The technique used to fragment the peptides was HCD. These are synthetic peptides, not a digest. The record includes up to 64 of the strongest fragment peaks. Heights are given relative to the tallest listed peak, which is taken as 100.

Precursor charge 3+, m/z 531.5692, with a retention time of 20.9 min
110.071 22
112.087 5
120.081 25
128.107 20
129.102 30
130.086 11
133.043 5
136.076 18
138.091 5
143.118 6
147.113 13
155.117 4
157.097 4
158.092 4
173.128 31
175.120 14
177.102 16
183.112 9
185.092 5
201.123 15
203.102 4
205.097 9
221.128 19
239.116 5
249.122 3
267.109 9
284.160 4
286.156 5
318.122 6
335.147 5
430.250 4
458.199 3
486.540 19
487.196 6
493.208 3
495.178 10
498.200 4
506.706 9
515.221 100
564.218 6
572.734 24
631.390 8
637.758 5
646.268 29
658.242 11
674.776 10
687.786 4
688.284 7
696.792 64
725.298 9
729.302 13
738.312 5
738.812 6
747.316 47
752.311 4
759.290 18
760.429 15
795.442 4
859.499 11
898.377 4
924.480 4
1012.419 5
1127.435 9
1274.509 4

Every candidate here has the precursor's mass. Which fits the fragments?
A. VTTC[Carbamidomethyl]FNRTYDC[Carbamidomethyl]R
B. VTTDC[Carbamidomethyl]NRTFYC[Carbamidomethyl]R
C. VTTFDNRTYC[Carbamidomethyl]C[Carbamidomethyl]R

VTTFDNRTYC[Carbamidomethyl]C[Carbamidomethyl]R, option C. For the b and y ions, the match counts are 6 for A, 6 for B and 12 for C.

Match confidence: 99%
Labelled peaks:
y1	175.120
y2	335.147
y3	495.178
y4	658.242
y5	759.290
y6^2+	458.199
y7^2+	515.221
y8^2+	572.734
y9^2+	646.268
y10^2+	696.792
y11^2+	747.316
b2	201.123
y1-17	158.092
y2-17	318.122
y7-17^2+	506.706
y8-17	1127.435
y8-17^2+	564.218
y9-17	1274.509
y9-17^2+	637.758
y10-18^2+	687.786
y10-17^2+	688.284
y11-18^2+	738.312
b2-18	183.112
b3-18	284.160
a2	173.128
internal TT-18	185.092
internal TT	203.102
internal TF-28	221.128
internal TF	249.122
immonium R-17	112.087
immonium F	120.081
immonium C(cam)	133.043
immonium Y	136.076
y11-18^2+ isotope	738.812